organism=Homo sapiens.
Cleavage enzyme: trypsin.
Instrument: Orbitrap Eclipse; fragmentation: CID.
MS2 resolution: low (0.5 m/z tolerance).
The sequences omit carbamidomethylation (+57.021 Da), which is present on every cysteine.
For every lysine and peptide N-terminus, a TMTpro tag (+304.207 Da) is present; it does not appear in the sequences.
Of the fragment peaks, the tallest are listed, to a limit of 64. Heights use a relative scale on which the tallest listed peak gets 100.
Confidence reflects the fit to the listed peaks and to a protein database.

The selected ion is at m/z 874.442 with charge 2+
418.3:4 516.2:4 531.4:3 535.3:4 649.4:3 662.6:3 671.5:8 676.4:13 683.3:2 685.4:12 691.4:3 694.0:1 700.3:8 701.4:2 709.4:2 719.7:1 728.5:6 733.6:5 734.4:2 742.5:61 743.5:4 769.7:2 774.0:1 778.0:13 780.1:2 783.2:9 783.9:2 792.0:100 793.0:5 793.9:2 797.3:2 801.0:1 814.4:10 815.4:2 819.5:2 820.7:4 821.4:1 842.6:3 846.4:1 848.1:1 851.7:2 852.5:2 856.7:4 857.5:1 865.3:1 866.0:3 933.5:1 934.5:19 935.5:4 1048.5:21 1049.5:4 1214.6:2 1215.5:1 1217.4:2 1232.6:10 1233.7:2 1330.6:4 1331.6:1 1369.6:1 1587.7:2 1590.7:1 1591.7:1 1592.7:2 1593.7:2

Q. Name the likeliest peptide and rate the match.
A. ILCQDNPSHNVF - 99%

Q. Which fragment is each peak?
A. 516.2 (y4), 700.3 (y6), 814.4 (y7), 1217.4 (y10), 1330.6 (y11), 418.3 (b1), 531.4 (b2), 691.4 (b3), 819.5 (b4), 934.5 (b5), 1048.5 (b6), 1232.6 (b8), 1369.6 (b9), 685.4 (b9²⁺), 742.5 (b10²⁺), 792.0 (b11²⁺), 797.3 (y7-NH3), 1214.6 (b8-H2O), 676.4 (b9-H2O²⁺), 701.4 (y6 iso1), 815.4 (y7 iso1), 935.5 (b5 iso1), 1049.5 (b6 iso1), 1233.7 (b8 iso1), 1331.6 (y11 iso1)